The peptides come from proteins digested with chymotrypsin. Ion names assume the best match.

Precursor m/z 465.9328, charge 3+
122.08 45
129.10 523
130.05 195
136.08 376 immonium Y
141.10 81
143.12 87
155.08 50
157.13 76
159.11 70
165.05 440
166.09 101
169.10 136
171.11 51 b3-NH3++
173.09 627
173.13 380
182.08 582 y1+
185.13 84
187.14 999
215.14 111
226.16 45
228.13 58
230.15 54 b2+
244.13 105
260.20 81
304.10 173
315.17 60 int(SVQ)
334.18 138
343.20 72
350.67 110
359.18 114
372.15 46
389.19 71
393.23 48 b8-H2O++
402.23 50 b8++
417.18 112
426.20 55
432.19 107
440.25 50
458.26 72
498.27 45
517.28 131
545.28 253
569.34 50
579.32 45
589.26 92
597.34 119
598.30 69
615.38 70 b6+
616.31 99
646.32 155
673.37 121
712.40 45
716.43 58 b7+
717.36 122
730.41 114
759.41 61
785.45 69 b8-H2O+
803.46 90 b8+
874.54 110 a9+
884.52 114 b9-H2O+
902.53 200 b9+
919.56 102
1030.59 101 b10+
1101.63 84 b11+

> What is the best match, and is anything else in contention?
TKKGSITSVQAIY (very high)

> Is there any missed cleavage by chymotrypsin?
No site was missed.

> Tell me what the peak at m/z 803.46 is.
What appears at m/z 803.46 is b8+, namely the first 8 residues (TKKGSITS), charge 1+.

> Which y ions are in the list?
y1.

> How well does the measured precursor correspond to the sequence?
The mass error is -0.3 ppm, as the calculated m/z is 465.9329.